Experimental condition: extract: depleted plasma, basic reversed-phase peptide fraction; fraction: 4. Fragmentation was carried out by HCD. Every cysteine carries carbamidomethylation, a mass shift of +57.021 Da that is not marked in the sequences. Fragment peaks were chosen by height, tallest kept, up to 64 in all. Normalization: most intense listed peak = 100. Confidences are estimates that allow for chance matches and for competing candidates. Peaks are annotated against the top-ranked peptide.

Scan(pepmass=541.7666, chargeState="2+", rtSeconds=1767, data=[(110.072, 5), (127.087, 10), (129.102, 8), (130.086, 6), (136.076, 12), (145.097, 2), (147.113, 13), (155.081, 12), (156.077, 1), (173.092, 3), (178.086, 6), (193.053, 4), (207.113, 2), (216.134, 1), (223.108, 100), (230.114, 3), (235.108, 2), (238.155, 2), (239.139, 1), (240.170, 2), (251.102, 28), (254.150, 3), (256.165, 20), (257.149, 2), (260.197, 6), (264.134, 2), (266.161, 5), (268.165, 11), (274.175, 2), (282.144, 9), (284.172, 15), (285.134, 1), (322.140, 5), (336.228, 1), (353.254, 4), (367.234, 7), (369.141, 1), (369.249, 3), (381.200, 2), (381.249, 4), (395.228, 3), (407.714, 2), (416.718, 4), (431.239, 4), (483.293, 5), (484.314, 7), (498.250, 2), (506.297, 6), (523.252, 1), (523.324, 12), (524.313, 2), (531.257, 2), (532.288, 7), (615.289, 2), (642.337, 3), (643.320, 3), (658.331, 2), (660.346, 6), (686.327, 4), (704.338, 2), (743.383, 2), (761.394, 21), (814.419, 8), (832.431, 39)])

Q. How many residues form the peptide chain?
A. Number of residues: 9.

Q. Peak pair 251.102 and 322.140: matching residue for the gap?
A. A difference of 71.038 is observed; it matches alanine (A), residue mass 71.037.

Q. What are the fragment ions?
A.
| m/z | ion |
|---|---|
| 147.113 | y1 |
| 284.172 | y2 |
| 431.239 | y3 |
| 532.288 | y4 |
| 660.346 | y5 |
| 761.394 | y6 |
| 381.200 | y6^2 |
| 832.431 | y7 |
| 416.718 | y7^2 |
| 498.250 | y8^2 |
| 251.102 | b2 |
| 322.140 | b3 |
| 129.102 | y1-H2O |
| 130.086 | y1-NH3 |
| 266.161 | y2-H2O |
| 642.337 | y5-H2O |
| 643.320 | y5-NH3 |
| 743.383 | y6-H2O |
| 814.419 | y7-H2O |
| 407.714 | y7-H2O^2 |
| 223.108 | a2 |
| 145.097 | int. AT-CO |
| 155.081 | int. AT-H2O |
| 173.092 | int. AT |
| 207.113 | int. YA-CO |
| 230.114 | int. TQ |
| 235.108 | int. YA |
| 285.134 | int. FH |
| 110.072 | Imm-H |
| 136.076 | Imm-Y |

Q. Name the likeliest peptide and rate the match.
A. SYATQTFHK (confidence 0.99)

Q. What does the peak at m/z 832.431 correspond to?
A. m/z 832.431: y7, the last 7 residues (ATQTFHK), charge 1+.

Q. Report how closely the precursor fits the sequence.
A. Taking 541.7669 as the calculated m/z, the error equals -0.6 ppm.